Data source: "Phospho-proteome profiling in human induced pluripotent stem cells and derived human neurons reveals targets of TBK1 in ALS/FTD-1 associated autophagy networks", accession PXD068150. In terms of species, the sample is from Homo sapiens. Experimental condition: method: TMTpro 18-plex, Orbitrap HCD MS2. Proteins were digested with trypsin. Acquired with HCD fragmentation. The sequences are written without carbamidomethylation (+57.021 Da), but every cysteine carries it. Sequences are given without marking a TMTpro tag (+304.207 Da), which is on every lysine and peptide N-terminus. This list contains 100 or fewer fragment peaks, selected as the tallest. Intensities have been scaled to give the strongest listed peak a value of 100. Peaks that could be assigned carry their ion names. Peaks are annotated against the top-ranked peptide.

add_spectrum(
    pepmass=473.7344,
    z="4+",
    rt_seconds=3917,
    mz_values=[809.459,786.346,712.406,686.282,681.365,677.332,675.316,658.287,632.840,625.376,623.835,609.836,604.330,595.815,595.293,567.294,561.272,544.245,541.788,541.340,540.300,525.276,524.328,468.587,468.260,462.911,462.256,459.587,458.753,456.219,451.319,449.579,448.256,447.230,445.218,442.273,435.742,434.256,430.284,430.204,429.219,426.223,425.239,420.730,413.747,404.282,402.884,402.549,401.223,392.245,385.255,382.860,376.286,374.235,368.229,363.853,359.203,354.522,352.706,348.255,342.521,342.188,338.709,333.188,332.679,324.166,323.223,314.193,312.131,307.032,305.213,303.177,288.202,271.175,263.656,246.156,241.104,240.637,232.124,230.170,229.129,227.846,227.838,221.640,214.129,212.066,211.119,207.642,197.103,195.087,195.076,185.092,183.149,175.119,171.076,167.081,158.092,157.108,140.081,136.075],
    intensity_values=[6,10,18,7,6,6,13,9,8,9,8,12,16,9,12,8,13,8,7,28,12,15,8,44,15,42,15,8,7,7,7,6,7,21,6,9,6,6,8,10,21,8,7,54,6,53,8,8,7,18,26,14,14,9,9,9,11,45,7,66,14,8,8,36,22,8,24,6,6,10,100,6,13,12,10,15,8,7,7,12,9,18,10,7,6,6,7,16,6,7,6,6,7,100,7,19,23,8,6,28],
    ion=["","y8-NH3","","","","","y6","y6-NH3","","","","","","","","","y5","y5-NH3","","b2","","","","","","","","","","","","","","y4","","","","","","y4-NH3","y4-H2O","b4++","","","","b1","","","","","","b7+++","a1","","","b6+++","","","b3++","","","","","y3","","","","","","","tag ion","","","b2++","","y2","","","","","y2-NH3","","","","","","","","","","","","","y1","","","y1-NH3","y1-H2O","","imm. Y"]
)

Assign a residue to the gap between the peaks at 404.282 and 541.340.
The residue mass of histidine (H) is 137.059, which matches the gap of 137.058.

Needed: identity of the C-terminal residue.
Arginine [R].

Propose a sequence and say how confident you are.
VHYM[Oxidation]THGANNNSAR
How sure: confident, 99%
Also possible: none found

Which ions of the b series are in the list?
b1, b2, b3, b4, b6 and b7.

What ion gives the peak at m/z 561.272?
The ion at m/z 561.272 is y5, corresponding to the last 5 residues (NNSAR), charge 1+.

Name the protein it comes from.
Sal-like protein 4 (SALL4, Q9UJQ4), residues 915 to 928.

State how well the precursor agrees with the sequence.
The calculated m/z is 473.7343, so the error is +0.3 ppm.